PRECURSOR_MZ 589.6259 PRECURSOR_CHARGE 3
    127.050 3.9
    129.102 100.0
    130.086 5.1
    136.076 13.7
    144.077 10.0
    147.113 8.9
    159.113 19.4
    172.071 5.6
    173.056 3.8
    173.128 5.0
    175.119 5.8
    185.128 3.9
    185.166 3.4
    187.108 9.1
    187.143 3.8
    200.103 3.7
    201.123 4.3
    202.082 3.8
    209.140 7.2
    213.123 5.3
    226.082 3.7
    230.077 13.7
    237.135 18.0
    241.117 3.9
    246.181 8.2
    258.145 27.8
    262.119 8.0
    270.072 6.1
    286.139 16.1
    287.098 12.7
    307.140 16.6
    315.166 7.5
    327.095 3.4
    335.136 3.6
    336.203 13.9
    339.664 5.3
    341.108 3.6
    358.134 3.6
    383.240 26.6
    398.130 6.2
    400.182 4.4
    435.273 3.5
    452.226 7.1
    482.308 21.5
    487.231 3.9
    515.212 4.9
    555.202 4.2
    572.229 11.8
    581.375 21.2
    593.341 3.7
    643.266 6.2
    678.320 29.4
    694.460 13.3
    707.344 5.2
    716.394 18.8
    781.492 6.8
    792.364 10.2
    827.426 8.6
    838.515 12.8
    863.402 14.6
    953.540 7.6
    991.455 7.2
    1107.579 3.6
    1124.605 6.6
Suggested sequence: [+57.0215]-VENDGAGNDGSLVVHVK
Certainty: 70%
Alternatives: VE[+57.0215]NDGAGNDGSLVVHVK (confidence 5%)
The doubt is over which residue is modified.
Annotated peaks, taking the likeliest candidate: 129.10 (a1) | 258.15 (a2) | 383.24 (y3) | 482.31 (y4) | 581.38 (y5) | 237.14 (int. VH) | 286.14 (b2) | 336.20 (int. VVH) | 230.08 (int. ND) | 694.46 (y6) | 838.52 (y8) | 287.10 (int. NDG) | 572.23 (b5) | 144.08 (int. GN-CO) | 147.11 (y1) | 246.18 (y2) | 953.54 (y9) | 209.14 (int. VH-CO) | 781.49 (y7) | 1124.61 (y11) | 643.27 (b6) | 172.07 (int. GN) | 130.09 (y1-NH3) | 173.13 (int. SL-CO) | 515.21 (b4) | 400.18 (b3) | 201.12 (int. SL) | 555.20 (b5-NH3) | 173.06 (int. DG) | 202.08 (int. ND-CO) | 1107.58 (y11-NH3) | 358.13 (int. NDGA) | 435.27 (int. VVHV)

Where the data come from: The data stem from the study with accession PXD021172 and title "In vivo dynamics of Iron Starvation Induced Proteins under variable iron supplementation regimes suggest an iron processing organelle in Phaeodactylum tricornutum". The sample analysed here came from Phaeodactylum tricornutum. The sample: material: cells. The protease here was trypsin. For these measurements the instrument was Q Exactive Plus.